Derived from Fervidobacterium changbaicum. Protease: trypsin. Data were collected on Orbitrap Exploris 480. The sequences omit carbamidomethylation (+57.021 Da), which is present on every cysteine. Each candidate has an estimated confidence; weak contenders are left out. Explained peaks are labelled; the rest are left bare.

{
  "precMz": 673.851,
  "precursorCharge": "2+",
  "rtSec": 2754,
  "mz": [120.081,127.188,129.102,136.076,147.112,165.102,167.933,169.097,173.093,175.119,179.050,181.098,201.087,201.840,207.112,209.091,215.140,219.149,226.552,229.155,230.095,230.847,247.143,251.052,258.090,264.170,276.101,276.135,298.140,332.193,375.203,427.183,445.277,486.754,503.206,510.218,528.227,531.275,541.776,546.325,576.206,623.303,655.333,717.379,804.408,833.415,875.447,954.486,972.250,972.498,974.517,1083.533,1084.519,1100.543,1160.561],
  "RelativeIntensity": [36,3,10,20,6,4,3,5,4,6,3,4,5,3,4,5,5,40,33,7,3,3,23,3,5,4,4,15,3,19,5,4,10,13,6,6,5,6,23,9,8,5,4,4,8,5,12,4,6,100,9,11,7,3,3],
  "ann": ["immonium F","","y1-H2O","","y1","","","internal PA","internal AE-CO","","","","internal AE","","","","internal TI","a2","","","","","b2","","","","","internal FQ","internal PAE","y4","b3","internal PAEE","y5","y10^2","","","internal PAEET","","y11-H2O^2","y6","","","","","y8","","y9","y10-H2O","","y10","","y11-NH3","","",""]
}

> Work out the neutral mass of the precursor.
The m/z less the proton mass (1.00728), all multiplied by 2, is 1345.687 Da.

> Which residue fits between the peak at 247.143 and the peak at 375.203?
Gap of 128.060 observed, consistent with residue mass 128.059 for glutamine (Q).

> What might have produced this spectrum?
VFQPAEETIGGAK (0.99)

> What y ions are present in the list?
y1, y4, y5, y6, y8, y9 and y10.

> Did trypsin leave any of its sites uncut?
There are none.

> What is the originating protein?
Amidohydrolase (CBS1_01165, A0ABX5QUK1), residues 117 to 129.